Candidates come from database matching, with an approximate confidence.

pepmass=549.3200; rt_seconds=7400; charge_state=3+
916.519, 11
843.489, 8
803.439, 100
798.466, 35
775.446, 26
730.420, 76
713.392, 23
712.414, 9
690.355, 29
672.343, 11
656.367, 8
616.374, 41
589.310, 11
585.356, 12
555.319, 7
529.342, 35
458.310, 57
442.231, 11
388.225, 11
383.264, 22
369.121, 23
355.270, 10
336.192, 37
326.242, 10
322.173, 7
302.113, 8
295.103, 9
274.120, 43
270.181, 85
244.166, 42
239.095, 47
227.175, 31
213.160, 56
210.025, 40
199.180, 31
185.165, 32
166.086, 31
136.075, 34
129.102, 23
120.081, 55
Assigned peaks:
- y4, 458.310
- y5 +A, 529.342
- y6 +S, 616.374
- y7 +N, 730.420
- y8 +I, 843.489
- b5, 589.310
- b6 +T, 690.355
- b7 +L, 803.439
- b8 +I, 916.519
- y7-H2O, 712.414
- y7-NH3, 713.392
- b6-H2O, 672.343
- a7, 775.446
- F immonium, 120.081
Sequences that fit:
1) FGRIDTLINSAGILR - 99%
Modified residues: none | Formula: C73H124N22O21 | Bond coverage: 7 of 14 | Source protein: DeHydrogenases, Short chain (CELE_Y47G6A.22, Q8MXS8) | Protein's organism: Caenorhabditis elegans | Neutral mass: 1644.938 Da | Residues the ladder does not order: F1-D5, G12-R15

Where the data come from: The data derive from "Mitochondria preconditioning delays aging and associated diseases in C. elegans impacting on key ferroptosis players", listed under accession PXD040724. Derived from Caenorhabditis elegans. About 4000 worms per sample lysed with a TissueLyser II, in-solution tryptic digestion, micro-SPE clean-up, LC-MS/MS on a Q Exactive. Recorded for this sample: material: whole worms; extract: tryptic digest of worm lysate. Proteins were cut into peptides with trypsin. Recorded on Q Exactive.